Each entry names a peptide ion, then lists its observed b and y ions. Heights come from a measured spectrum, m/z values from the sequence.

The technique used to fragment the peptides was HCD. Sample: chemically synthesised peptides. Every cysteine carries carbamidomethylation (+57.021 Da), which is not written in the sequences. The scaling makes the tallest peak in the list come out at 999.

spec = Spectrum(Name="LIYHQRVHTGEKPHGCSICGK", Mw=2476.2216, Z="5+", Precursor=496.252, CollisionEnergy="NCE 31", masses=np.array([650.9844,564.2810,696.6707,147.1128,364.1649,781.3331,204.1343,665.3055,715.8294,227.1754,508.2260,751.0251,1015.4448,572.2735,608.2982,667.6672,556.2645]), heights=np.array([999,896,633,529,507,377,344,265,246,232,197,161,141,112,110,95,88]), annotation=["y17^3+","y5","y18^3+","y1","y3","y7","y2","y12^2+","y13^2+","b2","y9^2+","y19^3+","y9","y10^2+","y16^3+","b17^3+","y15^3+"])

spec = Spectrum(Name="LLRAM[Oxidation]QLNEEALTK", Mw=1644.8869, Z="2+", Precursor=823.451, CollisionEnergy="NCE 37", masses=np.array([248.1605,147.1128,543.2922,361.2445,729.4076,842.4917,956.5346,1285.6569,1214.6198,1085.5771,478.7709,601.3490,607.8135,432.2816,227.1754,383.2765]), heights=np.array([999,638,376,342,334,328,257,225,214,212,168,137,136,132,95,85]), annotation=["y2","y1","b9^2+","y3","b6","b7","b8","b11","b10","b9","b8^2+","b5","b10^2+","y4","b2","b3"])

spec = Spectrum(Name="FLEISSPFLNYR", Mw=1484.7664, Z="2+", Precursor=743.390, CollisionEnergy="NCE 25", masses=np.array([983.4945,809.4304,390.2024,896.4625,1225.6212,1096.5786,261.1598,503.2864,590.3184]), heights=np.array([999,851,672,518,481,448,332,121,104]), annotation=["y8","y6","b3","y7","y10","y9","b2","b4","b5"])

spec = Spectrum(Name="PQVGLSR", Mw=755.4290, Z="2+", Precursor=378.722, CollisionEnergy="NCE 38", masses=np.array([175.1190,531.3250,226.1186,432.2565,659.3835,262.1510]), heights=np.array([999,400,363,302,235,91]), annotation=["y1","y5","b2","y4","y6","y2"])

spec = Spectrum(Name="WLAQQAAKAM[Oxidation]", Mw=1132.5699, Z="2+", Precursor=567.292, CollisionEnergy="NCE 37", masses=np.array([300.1707,365.1853,436.2224,507.2596,237.0903,166.0532,834.4138,371.2078,635.3181,763.3767,947.4979,499.2664,627.3250,698.3621,318.1627,968.5312]), heights=np.array([999,987,727,715,483,429,402,362,269,98,89,48,12,9,8,7]), annotation=["b2","y3","y4","y5","y2","y1","y8","b3","y6","y7","y9","b4","b5","b6","y6^2+","b9"])

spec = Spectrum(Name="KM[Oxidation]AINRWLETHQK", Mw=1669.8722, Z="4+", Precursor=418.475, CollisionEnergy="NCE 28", masses=np.array([257.1426,606.3176,515.2867,514.9330,662.8597,513.2780,412.2303,579.8080,642.3206,458.7447,206.6188,275.1714,698.3782,465.9212,698.8613,466.2433,347.1747,147.1128,630.3319,365.7051,508.9295,755.4046,549.2961,460.2588,276.1376,378.2060,471.2456,404.5475,321.6639]), heights=np.array([999,760,682,583,564,550,550,511,344,331,318,295,281,247,240,187,173,152,152,128,119,104,102,80,53,49,41,36,34]), annotation=["y4^2+","y9^2+","b8^2+","y12^3+","y10^2+","y4","y3","b9^2+","y5","b7^2+","y3^2+","y2","y11^2+","y11^3+","b11^2+","b11^3+","b3","y1","b10^2+","b6^2+","b12^3+","y6","y8^2+","b4","b2","y6^2+","y7^2+","y9^3+","y5^2+"])